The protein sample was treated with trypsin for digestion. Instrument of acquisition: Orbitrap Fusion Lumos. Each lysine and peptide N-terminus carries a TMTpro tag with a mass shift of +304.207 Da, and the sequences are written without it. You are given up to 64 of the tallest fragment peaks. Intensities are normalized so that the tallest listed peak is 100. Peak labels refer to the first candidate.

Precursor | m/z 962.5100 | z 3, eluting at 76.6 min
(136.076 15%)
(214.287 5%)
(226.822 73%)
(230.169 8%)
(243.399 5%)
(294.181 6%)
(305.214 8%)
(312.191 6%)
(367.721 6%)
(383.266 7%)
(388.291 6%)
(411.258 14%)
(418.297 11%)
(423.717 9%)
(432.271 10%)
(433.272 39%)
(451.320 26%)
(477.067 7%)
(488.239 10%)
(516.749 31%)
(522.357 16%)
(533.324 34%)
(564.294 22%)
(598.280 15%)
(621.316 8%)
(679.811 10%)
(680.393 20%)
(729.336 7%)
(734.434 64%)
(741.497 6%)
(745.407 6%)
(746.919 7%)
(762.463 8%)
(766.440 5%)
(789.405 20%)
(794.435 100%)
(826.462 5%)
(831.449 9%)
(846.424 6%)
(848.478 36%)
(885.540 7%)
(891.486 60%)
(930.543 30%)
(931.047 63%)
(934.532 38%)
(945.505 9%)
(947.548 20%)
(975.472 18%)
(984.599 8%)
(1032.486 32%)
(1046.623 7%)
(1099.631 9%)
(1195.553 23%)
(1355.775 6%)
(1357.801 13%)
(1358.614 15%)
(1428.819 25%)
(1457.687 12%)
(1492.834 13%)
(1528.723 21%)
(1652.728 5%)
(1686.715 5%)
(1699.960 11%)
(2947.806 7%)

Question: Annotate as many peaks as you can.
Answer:
451.32 y1 +K
522.36 y2 +A
734.43 y4 +PD
367.72 y4++
848.48 y5 +N
947.55 y6 +V
1046.62 y7 +V
1357.80 y10 +PTL
564.29 b3 +GSN[Deamidated]
621.32 b4 +G
789.41 b6 +PA
846.42 b7 +G
975.47 b8 +E
1032.49 b9 +G
1195.55 b10 +Y
1358.61 b11 +Y
1457.69 b12 +V
1528.72 b13 +A
831.45 y5-NH3
294.18 internal PTL-H2O
312.19 internal PTL
411.26 internal PTLV
136.08 imm. Y
305.21 tag ion

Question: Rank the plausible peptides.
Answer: GSN[Deamidated]GPAGEGYYVAPTLVVNPDAK
Reliability: very likely, 95%